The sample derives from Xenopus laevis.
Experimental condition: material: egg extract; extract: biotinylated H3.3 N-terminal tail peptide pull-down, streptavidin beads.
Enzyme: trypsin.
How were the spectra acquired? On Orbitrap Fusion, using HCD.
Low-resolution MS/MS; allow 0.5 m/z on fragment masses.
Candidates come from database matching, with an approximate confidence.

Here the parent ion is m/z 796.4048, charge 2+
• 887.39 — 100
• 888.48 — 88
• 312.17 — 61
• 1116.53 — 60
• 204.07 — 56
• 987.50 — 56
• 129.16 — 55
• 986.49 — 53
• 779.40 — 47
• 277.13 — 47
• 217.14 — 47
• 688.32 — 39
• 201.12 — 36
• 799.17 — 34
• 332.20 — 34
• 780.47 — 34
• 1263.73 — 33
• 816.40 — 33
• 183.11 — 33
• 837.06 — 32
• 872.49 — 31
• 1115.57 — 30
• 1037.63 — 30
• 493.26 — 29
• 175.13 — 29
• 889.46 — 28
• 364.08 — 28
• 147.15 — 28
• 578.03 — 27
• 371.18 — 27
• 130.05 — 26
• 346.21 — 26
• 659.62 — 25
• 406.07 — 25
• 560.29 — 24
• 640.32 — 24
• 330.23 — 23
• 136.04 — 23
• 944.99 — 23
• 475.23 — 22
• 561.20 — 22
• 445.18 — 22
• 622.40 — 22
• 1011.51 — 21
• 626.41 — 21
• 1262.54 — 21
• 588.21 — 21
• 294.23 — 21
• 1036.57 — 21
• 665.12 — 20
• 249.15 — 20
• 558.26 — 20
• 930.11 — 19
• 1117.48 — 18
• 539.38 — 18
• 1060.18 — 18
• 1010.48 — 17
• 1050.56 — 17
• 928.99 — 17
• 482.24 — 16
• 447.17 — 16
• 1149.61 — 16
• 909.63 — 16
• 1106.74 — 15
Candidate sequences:
#1 ISEFEVAQQDLQGK	firm, 99%
Modified residues: none
Molecular formula: C69H110N18O25
Precursor error: +3.8 ppm
Bond coverage: 12 of 13
Assignments:
ion	m/z
y(1)	147.15
y(2)	204.07
y(3)	332.20
y(4)	445.18
y(5)	560.29
y(6)	688.32
y(7)	816.40
y(8)	887.39
y(9)	986.49
y(10)	1115.57
y(10)++	558.26
y(11)	1262.54
b(2)	201.12
b(3)	330.23
y(1)-H2O	129.16
b(2)-H2O	183.11
b(3)-H2O	312.17
b(5)-H2O	588.21